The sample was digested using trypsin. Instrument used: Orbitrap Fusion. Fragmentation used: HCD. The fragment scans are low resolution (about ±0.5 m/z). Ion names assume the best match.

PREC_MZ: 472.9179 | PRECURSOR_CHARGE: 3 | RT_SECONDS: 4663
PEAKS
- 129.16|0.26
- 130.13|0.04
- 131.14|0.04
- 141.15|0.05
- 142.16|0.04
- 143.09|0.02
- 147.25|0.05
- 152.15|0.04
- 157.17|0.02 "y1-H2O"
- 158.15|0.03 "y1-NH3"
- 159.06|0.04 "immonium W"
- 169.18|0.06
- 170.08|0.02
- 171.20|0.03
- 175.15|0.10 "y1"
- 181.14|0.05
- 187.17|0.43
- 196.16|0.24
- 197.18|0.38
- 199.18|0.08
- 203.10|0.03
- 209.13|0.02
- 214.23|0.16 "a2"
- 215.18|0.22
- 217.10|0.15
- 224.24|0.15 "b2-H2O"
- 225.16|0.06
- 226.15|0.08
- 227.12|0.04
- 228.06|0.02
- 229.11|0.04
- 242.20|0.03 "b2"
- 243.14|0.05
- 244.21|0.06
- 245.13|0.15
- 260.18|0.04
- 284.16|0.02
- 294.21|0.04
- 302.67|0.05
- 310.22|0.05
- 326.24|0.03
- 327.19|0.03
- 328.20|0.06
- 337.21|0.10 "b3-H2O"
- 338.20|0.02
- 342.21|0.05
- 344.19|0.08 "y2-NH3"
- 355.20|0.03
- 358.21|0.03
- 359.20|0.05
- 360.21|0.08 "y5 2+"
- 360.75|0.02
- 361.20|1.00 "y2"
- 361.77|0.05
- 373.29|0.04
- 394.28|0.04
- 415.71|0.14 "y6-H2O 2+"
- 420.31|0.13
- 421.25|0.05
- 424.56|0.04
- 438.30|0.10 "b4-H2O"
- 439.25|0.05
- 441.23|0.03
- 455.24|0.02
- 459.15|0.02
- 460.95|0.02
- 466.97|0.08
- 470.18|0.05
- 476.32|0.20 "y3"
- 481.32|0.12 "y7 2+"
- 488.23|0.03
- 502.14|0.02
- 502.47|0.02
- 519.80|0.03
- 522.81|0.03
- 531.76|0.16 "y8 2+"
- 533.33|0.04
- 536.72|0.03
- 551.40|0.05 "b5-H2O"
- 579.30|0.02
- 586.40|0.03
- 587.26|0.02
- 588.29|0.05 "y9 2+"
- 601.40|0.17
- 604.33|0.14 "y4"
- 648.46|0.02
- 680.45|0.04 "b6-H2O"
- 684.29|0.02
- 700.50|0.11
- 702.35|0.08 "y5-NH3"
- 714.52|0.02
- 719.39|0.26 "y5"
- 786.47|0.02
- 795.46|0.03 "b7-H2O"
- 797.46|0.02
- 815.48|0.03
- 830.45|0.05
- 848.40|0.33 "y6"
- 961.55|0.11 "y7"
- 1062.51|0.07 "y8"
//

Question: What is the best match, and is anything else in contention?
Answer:
#1 QLLTLEDKDWR | secure

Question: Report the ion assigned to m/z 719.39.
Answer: m/z 719.39 = y5; the last 5 residues (DKDWR), charge 1+.